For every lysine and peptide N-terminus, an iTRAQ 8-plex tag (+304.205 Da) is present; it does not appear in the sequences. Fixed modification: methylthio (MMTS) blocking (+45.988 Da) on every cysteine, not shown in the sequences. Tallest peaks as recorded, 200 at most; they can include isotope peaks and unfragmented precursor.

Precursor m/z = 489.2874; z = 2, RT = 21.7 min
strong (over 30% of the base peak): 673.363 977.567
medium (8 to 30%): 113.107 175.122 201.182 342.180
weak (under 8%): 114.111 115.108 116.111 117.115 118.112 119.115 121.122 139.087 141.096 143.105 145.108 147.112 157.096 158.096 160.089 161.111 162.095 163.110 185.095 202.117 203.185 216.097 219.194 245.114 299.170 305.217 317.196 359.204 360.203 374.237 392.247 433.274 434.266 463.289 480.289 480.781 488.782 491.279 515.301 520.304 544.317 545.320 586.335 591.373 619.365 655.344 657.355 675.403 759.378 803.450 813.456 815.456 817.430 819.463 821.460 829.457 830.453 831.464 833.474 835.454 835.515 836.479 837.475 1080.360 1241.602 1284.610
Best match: SAGVPSR
Est. probability: 99%
Alternatives: none in contention
Mods: only the fixed ones | Chemical formula: C34[13C]7H72N13[15N]O13 | Monoisotopic mass: 976.5608 Da | Intensity explained: 61% | Bond coverage: 5 of 6 | Protein match: Polypyrimidine tract-binding protein 1 (PTBP1, P26599) | Measured neutral mass: 976.560 Da
Explained peaks:
- 175.122: y1
- 359.204: y3
- 515.301: y5
- 586.335: y6
- 392.247: b1
- 463.289: b2
- 520.304: b3
- 619.365: b4
- 803.450: b6
- 158.096: y1-NH3
- 342.180: y3-NH3
- 480.289: p-H2O++
- 480.781: p-NH3++
- 977.567: p
- 113.107: reporter ion
- 114.111: reporter ion
- 115.108: reporter ion
- 116.111: reporter ion
- 117.115: reporter ion
- 118.112: reporter ion
- 119.115: reporter ion
- 121.122: reporter ion

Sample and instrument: Species: Homo sapiens. Experimental condition: strain: Calu-3; material: cells. The enzyme used for digestion was trypsin. Spectra were acquired on TripleTOF 5600.